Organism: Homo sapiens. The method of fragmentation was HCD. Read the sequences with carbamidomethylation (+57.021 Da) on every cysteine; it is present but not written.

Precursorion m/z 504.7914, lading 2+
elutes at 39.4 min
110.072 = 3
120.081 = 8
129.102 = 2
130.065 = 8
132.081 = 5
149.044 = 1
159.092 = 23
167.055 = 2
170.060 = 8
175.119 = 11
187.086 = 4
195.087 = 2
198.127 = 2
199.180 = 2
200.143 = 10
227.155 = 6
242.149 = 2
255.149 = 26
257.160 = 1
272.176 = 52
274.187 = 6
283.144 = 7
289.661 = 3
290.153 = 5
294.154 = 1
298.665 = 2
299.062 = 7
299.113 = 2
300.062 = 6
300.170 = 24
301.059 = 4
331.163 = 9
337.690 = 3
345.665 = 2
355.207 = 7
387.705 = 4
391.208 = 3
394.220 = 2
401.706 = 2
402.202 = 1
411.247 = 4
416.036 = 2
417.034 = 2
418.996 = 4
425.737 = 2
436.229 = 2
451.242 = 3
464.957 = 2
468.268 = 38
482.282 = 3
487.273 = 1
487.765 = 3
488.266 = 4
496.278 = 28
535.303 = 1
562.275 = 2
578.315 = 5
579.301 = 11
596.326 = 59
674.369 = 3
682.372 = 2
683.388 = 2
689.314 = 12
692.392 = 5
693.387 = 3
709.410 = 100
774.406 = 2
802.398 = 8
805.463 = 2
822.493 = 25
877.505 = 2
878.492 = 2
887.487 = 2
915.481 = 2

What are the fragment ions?
175.12 (y1), 274.19 (y2), 411.25 (y3), 468.27 (y4), 596.33 (y5), 298.67 (y5²⁺), 709.41 (y6), 355.21 (y6²⁺), 822.49 (y7), 300.17 (b2), 257.16 (y2-NH3), 394.22 (y3-NH3), 451.24 (y4-NH3), 579.30 (y5-NH3), 290.15 (y5-NH3²⁺), 805.46 (y7-NH3), 272.18 (a2), 496.28 (precursor-NH3²⁺), 195.09 (internal GH), 242.15 (internal LQ), 294.15 (internal GHV), 436.23 (internal LQGH), 110.07 (immonium H), 159.09 (immonium W)

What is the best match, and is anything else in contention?
WLLQGHVR
Reliability: confident
Other possibilities: -

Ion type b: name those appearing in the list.
b2.

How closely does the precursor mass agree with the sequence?
Calc. m/z 504.7905, error +1.7 ppm.

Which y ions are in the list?
y1, y2, y3, y4, y5, y6 and y7.